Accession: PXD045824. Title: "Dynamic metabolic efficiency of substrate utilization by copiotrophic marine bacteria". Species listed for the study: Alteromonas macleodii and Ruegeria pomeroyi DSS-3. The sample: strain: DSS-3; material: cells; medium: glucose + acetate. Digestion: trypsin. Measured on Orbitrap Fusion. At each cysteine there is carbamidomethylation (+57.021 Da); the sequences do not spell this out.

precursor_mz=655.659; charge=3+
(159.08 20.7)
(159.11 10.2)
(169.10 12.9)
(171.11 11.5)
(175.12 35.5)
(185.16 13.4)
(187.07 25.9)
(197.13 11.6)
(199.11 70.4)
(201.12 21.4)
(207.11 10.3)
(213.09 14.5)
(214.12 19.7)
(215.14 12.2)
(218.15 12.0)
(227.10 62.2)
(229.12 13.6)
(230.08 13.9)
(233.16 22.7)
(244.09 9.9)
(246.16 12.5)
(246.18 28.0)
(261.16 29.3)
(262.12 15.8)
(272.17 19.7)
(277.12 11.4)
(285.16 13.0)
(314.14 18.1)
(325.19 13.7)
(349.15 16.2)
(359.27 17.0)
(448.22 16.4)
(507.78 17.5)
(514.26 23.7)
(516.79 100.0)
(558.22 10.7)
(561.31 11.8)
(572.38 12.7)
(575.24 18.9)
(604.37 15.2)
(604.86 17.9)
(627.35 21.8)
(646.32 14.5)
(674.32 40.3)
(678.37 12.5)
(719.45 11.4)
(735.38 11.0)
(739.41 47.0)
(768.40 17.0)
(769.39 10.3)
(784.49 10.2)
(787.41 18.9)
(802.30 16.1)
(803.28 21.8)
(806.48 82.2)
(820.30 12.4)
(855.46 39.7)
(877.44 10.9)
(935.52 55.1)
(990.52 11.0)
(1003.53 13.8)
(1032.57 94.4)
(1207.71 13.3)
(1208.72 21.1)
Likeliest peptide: GEDNFEAGIPESFNVLVK
Reliability: 99%
Modified residues: none | Formula: C88H133N21O30 | Monoisotopic mass: 1963.9527 Da | Explained intensity: 39% | Protein: DNA-directed RNA polymerase subunit beta (rpoB, Q5LMQ5) | Observed mass: 1963.955 Da | Residues the ladder does not order: G1-E2, D3-G8, S12-F13, N14-V15, V17-K18
Fragment matches:
(159.08 20.7) = a2+
(159.11 10.2) = ?
(169.10 12.9) = ?
(171.11 11.5) = ?
(175.12 35.5) = ?
(185.16 13.4) = ?
(187.07 25.9) = b2+
(197.13 11.6) = ?
(199.11 70.4) = ?
(201.12 21.4) = ?
(207.11 10.3) = ?
(213.09 14.5) = ?
(214.12 19.7) = ?
(215.14 12.2) = ?
(218.15 12.0) = ?
(227.10 62.2) = ?
(229.12 13.6) = ?
(230.08 13.9) = ?
(233.16 22.7) = ?
(244.09 9.9) = ?
(246.16 12.5) = ?
(246.18 28.0) = y2+
(261.16 29.3) = ?
(262.12 15.8) = ?
(272.17 19.7) = ?
(277.12 11.4) = ?
(285.16 13.0) = ?
(314.14 18.1) = int(PES)
(325.19 13.7) = ?
(349.15 16.2) = int(SFN)
(359.27 17.0) = y3+
(448.22 16.4) = int(SFNV)
(507.78 17.5) = y9-H2O++
(514.26 23.7) = ?
(516.79 100.0) = y9++
(558.22 10.7) = ?
(561.31 11.8) = ?
(572.38 12.7) = y5+
(575.24 18.9) = int(PESFN)
(604.37 15.2) = ?
(604.86 17.9) = ?
(627.35 21.8) = ?
(646.32 14.5) = ?
(674.32 40.3) = ?
(678.37 12.5) = ?
(719.45 11.4) = ?
(735.38 11.0) = ?
(739.41 47.0) = ?
(768.40 17.0) = ?
(769.39 10.3) = ?
(784.49 10.2) = ?
(787.41 18.9) = ?
(802.30 16.1) = b8-H2O+
(803.28 21.8) = b8-NH3+
(806.48 82.2) = y7+
(820.30 12.4) = b8+
(855.46 39.7) = ?
(877.44 10.9) = ?
(935.52 55.1) = y8+
(990.52 11.0) = ?
(1003.53 13.8) = ?
(1032.57 94.4) = y9+
(1207.71 13.3) = ?
(1208.72 21.1) = ?